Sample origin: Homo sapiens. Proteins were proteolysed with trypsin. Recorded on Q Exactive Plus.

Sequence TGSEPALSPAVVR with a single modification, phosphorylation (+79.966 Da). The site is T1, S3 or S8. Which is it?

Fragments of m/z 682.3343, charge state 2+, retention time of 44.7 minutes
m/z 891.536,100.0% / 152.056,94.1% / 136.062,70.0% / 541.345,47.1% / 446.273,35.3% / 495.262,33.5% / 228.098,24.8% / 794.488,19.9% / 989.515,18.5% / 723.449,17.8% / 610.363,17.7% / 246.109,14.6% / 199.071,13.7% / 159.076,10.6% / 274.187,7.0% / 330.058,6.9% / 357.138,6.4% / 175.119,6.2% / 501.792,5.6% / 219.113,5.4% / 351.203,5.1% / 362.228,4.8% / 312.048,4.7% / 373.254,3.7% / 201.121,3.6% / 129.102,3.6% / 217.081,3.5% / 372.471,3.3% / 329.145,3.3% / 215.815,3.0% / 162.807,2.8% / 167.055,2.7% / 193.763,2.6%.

It is S8, and not S3, that fits b_3 at 246.109, y_9++ at 495.262 and y_9 at 989.515. For b_3 at 246.109, y_9++ at 495.262 and y_9 at 989.515, S8 gives a match and placement on T1 gives none. Answer: S8 (TGSEPALS[+79.9663]PAVVR).

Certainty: 99%
Interpreted peaks: 891.536 -> y_9-H3PO4, 541.345 -> y_5, 446.273 -> y_9-H3PO4++, 495.262 -> y_9++, 228.098 -> b_3-H2O, 794.488 -> y_8-H3PO4, 989.515 -> y_9, 723.449 -> y_7-H3PO4, 610.363 -> y_6-H3PO4, 246.109 -> b_3, 199.071 -> internal SE-H2O, 159.076 -> b_2, 274.187 -> y_2, 357.138 -> b_4-H2O, 175.119 -> y_1, 362.228 -> y_7-H3PO4++, 373.254 -> y_3, 217.081 -> internal SE